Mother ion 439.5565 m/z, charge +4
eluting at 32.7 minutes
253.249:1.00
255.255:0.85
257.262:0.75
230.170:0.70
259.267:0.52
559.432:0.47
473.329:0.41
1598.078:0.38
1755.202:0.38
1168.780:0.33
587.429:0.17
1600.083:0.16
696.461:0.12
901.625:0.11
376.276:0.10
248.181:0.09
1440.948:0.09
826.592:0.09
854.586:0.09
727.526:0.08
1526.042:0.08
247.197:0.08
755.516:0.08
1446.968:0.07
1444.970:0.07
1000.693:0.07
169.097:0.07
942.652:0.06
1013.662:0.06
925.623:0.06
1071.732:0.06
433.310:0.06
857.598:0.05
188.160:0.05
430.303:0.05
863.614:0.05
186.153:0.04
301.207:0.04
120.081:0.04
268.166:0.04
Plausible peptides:
- (tmt)-K(tmt)PAVAK(tmt)PK(tmt) (99%)
Modified residues: a TMT 6/10/11-plex tag on the N-terminus, a TMT 6/10/11-plex tag on K1, a TMT 6/10/11-plex tag on K6 and a TMT 6/10/11-plex tag on K8 | Calculated mass: 1754.1954 Da | Explained intensity: 41% | Backbone bonds with an ion: 7 of 7 | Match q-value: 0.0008 | Observed mass: 1754.197 Da | Order taken from the database: none
Annotated peaks:
m/z 376.276: y1
m/z 473.329: y2
m/z 901.625: y4
m/z 1000.693: y5
m/z 1071.732: y6
m/z 1168.780: y7
m/z 587.429: b1
m/z 755.516: b3
m/z 854.586: b4
m/z 925.623: b5
m/z 559.432: a1
m/z 727.526: a3
m/z 826.592: a4
m/z 1755.202: p
m/z 268.166: int. PAV
m/z 696.461: int. PAVAK(tmt)
m/z 230.170: intact tag

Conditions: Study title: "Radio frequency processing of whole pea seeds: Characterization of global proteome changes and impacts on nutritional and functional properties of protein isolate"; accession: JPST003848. Source organism: Lathyrus oleraceus subsp. oleraceus. Sample details: material: seed protein isolate. Cleaved with trypsin. Tandem mass spectra were obtained on Q Exactive.